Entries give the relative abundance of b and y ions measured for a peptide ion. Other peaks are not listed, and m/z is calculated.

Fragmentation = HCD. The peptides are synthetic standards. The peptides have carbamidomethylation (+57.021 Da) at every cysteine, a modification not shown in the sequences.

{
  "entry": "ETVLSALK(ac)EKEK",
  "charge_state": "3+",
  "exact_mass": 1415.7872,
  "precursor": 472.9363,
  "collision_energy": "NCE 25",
  "mz_array": [147.1128,231.0975,276.1554,352.2029,404.2504,408.7449,444.2635,487.7795,533.2930,544.3215,593.8557,644.3796,703.3985,816.4825,887.5197,974.5517],
  "intensity_array": [2.0,2.0,1.0,1.0,1.0,5.0,17.0,100.0,2.0,77.0,25.0,3.0,4.0,3.0,2.0,2.0],
  "assignment": ["y1+","b2+","y2+","y5++","y3+","y6++","y7++","y8++","y4+","y9++","y10++","y11++","y5+","y6+","y7+","y8+"]
}

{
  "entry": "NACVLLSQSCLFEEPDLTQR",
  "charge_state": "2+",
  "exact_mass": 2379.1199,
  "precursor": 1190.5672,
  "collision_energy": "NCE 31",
  "mz_array": [175.1190,186.0873,303.1775,346.1180,404.2252,445.1864,517.3093,558.2704,632.3362,671.3545,729.3890,758.3865,858.4316,886.4451,973.4772,987.4742,1134.5426,1247.6266,1407.6573,1494.6893,1622.7479,1709.7799,1822.8640,1935.9480],
  "intensity_array": [13.0,11.0,9.0,54.0,20.0,42.0,45.0,37.0,4.0,16.0,100.0,6.0,38.0,3.0,3.0,29.0,32.0,15.0,20.0,33.0,15.0,48.0,20.0,10.0],
  "assignment": ["y1+","b2+","y2+","b3+","y3+","b4+","y4+","b5+","y5+","b6+","y6+","b7+","y7+","b8+","b9+","y8+","y9+","y10+","y11+","y12+","y13+","y14+","y15+","y16+"]
}

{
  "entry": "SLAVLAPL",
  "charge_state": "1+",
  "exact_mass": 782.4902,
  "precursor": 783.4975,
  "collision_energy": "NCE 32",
  "mz_array": [201.1234,229.1547,272.1605,300.1918,371.2289,484.3130,555.3501],
  "intensity_array": [21.0,93.0,99.0,27.0,100.0,52.0,16.0],
  "assignment": ["b2+","y2+","b3+","y3+","b4+","b5+","b6+"]
}

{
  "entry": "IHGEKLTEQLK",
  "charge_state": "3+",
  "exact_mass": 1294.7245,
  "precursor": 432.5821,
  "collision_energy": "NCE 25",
  "mz_array": [147.1128,251.1503,260.1969,283.1583,308.1717,309.6765,339.7003,366.2185,388.2554,430.2660,437.2143,517.2980,518.7747,523.2980,565.3093,575.3168,591.8275,618.3457,678.3933,731.4298,859.5247],
  "intensity_array": [10.1,37.7,4.3,5.8,1.4,2.9,7.2,5.8,4.3,10.1,4.3,11.6,7.2,100.0,7.2,4.3,62.3,40.6,1.4,14.5,2.9],
  "assignment": ["y1+","b2+","y2+","b5++","b3+","y5++","b6++","y6++","y3+","y7++","b4+","y4+","b9++","y9++","b5+","b10++","y10++","y5+","b6+","y6+","y7+"]
}

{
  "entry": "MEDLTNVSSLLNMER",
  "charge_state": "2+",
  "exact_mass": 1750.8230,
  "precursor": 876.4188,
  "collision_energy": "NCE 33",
  "mz_array": [175.1190,261.0904,304.1616,376.1173,435.2020,489.2014,549.2449,590.2490,662.3290,704.2920,775.4131,803.3604,862.4451,949.4772,1048.5455,1162.5885,1263.6361,1376.7202,1491.7472],
  "intensity_array": [13.0,16.0,3.0,53.0,5.0,6.0,16.0,6.0,16.0,3.0,11.0,6.0,24.0,100.0,30.0,39.0,37.0,7.0,9.0],
  "assignment": ["y1+","b2+","y2+","b3+","y3+","b4+","y4+","b5+","y5+","b6+","y6+","b7+","y7+","y8+","y9+","y10+","y11+","y12+","y13+"]
}